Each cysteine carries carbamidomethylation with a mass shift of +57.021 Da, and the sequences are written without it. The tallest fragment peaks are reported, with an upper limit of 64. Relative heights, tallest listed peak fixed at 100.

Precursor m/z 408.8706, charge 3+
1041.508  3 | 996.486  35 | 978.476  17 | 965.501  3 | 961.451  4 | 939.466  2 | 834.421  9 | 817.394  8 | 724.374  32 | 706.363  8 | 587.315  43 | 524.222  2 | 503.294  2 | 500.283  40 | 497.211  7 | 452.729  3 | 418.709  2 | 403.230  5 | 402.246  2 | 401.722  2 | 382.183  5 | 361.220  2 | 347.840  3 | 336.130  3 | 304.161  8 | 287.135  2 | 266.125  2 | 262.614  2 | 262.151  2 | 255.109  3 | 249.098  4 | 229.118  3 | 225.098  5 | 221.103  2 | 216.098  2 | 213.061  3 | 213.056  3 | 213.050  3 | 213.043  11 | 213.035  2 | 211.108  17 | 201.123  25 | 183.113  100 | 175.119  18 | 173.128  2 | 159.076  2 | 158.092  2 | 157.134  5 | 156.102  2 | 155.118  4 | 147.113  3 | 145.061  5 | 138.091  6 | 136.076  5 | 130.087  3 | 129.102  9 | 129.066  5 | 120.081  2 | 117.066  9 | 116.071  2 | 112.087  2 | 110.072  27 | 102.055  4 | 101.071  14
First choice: EVGSQHSPVER
Reliability: secure, 99%
Monoisotopic mass: 1223.5895 Da; Backbone bonds with an ion: 8 of 10; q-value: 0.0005; Precursor neutral mass: 1223.590 Da; Residues whose order the peaks leave open: E1-V2, S4-Q5
Peak labels: 101.07 [Imm-Q], 102.06 [a1], 110.07 [Imm-H], 112.09 [Imm-R-NH3], 117.07 [internal-GS-CO], 145.06 [internal-GS], 158.09 [y1-NH3], 175.12 [y1], 201.12 [a2], 211.11 [b2-H2O], 216.10 [internal-SQ], 225.10 [internal-HS], 229.12 [b2], 266.13 [internal-QH], 287.14 [y2-NH3], 304.16 [y2], 403.23 [y3], 500.28 [y4], 587.32 [y5], 706.36 [y6-H2O], 724.37 [y6], 834.42 [y7-H2O], 939.47 [y8], 978.48 [y9-H2O], 996.49 [y9]

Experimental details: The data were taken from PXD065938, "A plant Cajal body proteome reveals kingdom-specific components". Sample from Nicotiana benthamiana. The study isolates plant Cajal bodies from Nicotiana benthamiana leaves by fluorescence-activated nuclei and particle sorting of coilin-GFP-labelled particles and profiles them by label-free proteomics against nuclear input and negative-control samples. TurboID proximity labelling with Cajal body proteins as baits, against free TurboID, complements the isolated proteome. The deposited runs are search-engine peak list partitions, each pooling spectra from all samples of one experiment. The sample: material: leaf; extract: streptavidin-enriched biotinylated proteins; treatment: biotin labelling; method: Q Exactive HF, top7; pooled peak list. The enzyme used for digestion was trypsin. Charge deconvolution was applied to those fragments whose charge was readable.